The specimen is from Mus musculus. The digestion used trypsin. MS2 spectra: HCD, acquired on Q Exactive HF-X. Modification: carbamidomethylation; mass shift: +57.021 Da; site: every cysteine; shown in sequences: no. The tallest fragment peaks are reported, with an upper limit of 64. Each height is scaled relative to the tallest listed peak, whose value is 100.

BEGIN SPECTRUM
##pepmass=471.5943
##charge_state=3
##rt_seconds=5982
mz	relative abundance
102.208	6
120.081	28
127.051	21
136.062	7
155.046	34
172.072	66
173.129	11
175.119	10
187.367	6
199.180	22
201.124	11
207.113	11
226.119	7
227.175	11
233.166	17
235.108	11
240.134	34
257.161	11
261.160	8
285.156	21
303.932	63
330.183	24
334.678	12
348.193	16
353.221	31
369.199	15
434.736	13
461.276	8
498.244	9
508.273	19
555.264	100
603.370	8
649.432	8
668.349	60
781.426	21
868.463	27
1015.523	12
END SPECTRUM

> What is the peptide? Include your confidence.
GNLLFSLIGEGHR (99%)

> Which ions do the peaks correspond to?
immonium F = 120.081 | b2-NH3 = 155.046 | b2 = 172.072 | int SL-CO = 173.129 | y1 = 175.119 | int LL-CO = 199.180 | int SL = 201.124 | int FS-CO = 207.113 | int LL = 227.175 | int LF-CO = 233.166 | int FS = 235.108 | a3 = 257.161 | int LF = 261.160 | b3 = 285.156 | int LFS-H2O = 330.183 | y6 2+ = 334.678 | int LFS = 348.193 | y3 = 369.199 | y8 2+ = 434.736 | int LLFS = 461.276 | y4 = 498.244 | y9 2+ = 508.273 | y5 = 555.264 | y6 = 668.349 | y7 = 781.426 | y8 = 868.463 | y9 = 1015.523

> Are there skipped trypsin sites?
Missed sites: 0.

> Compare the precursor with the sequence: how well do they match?
The theoretical value, m/z 471.5930, yields a relative error of +2.7 ppm.

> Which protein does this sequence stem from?
NHL repeat-containing protein 2 (Nhlrc2, Q8BZW8), residues 172 to 184.

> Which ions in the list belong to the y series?
y1, y3, y4, y5, y6, y7, y8 and y9.